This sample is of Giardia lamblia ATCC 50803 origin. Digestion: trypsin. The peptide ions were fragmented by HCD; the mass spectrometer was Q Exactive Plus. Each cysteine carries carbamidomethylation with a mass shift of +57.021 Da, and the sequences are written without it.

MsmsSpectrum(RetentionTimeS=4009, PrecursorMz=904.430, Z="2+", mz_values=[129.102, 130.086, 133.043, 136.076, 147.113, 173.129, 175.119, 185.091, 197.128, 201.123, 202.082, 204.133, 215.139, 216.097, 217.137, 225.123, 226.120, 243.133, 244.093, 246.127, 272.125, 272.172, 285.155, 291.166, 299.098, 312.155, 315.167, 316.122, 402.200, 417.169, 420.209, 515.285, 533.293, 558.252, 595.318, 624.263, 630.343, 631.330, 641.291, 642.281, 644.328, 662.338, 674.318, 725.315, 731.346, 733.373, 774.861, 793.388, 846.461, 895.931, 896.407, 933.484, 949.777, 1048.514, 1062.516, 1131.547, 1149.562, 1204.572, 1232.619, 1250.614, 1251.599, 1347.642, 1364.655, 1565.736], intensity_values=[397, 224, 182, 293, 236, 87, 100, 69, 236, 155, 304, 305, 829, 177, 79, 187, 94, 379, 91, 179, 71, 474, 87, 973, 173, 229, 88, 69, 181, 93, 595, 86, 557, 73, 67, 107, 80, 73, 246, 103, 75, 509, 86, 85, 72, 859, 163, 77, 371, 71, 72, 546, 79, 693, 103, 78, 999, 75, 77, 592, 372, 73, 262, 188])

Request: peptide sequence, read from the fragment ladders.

The precursor is at m/z 904.430, its charge is 2+, and its neutral mass is 1806.845 Da.

With water plus a proton (19.018) as the starting point, the y ladder from the C-terminus reads:
y1 147.113: +128.095 = K
y2 204.133: +57.020 = G
y3 291.166: +87.033 = S
y4 420.209: +129.043 = E
y5 533.293: +113.084 = L/I
y6 662.338: +129.045 = E
y7 733.373: +71.035 = A
y8 846.461: +113.088 = L/I
y9 933.484: +87.023 = S
y10 1048.514: +115.030 = D
y11 1149.562: +101.048 = T
y12 1250.614: +101.052 = T
y13 1364.655: +114.041 = N
y15 1565.736: +201.081 = a gap consistent with N + S
The last y ion falls 242.12 short of MH+, which corresponds to a gap consistent with E + L/I, or N + Q

Series: b; read from: N-terminus; start: a proton (1.007):
b2 243.133: +242.126 = a gap consistent with E + L/I, or K + N
b ion 558.252: +315.119 = a gap consistent with E + W

Result: [242.126 Da][201.081 Da]NTTDSLAELESGK, incomplete where a mass is shown. Read L as L or I.

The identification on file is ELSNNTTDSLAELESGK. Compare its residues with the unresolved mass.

EL accounts for the 242.126 gap (calc. 242.127).
SN accounts for the 201.081 gap (calc. 201.075).
The peptide's calculated mass is 1806.848 Da.

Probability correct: 0.99
What each peak is: 147.113 [y1], 204.133 [y2], 291.166 [y3], 420.209 [y4], 533.293 [y5], 662.338 [y6], 733.373 [y7], 846.461 [y8], 933.484 [y9], 1048.514 [y10], 1149.562 [y11], 1250.614 [y12], 1364.655 [y13], 1565.736 [y15], 243.133 [b2], 558.252 [b5], 129.102 [y1-H2O], 130.086 [y1-NH3], 402.200 [y4-H2O], 515.285 [y5-H2O], 644.328 [y6-H2O], 1131.547 [y11-H2O], 674.318 [y13-NH3^2], 731.346 [y14-NH3^2], 774.861 [y15-NH3^2], 225.123 [b2-H2O], 312.155 [b3-H2O], 641.291 [b6-H2O], 215.139 [a2], 173.129 [int. LS-CO], 201.123 [int. LS], 202.082 [int. SN], 216.097 [int. NT], 315.167 [int. LSN]